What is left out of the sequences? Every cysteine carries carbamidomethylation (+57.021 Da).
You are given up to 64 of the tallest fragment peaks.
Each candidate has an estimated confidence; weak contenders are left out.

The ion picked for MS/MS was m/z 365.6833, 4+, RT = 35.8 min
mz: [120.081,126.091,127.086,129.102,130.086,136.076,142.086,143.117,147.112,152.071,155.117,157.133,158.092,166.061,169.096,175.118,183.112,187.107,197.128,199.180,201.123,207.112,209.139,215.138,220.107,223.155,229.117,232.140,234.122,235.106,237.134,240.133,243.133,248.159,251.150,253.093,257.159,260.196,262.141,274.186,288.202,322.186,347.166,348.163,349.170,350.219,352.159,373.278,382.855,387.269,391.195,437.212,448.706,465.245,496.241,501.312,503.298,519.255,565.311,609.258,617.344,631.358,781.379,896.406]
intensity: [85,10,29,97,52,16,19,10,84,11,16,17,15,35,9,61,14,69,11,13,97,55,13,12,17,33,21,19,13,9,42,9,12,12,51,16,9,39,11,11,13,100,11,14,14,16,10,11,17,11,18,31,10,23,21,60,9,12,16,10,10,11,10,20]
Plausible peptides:
- DVVHIDSEKDFR - almost certain
Monoisotopic mass: 1458.7103 Da
Intensity explained: 31%
Protein: Protein disulfide-isomerase A5 (Pdia5, Q921X9)
Species: Mus musculus
Observed mass: 1458.704 Da
Order not shown by the fragments: D1-V3, H4-I5, S7-E8
Fragment annotation:
ion	m/z
y1	175.118
y2	322.186
y3	437.212
y4	565.311
y6	781.379
y6 2+	391.195
y7	896.406
y7 2+	448.706
y9 3+	382.855
y1-NH3	158.092
y8-H2O 2+	496.241
a2	187.107
internal-VHI	350.219
internal-VHID	465.245
immonium F	120.081

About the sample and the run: The sample was sourced from Mus musculus. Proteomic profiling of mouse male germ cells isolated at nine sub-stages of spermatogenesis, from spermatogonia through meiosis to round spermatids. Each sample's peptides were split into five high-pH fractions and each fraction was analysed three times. Sample conditions: material: male germ cells; fraction: fraction 1. Protease: trypsin. Note that the data were acquired on Q Exactive HF with HCD fragmentation.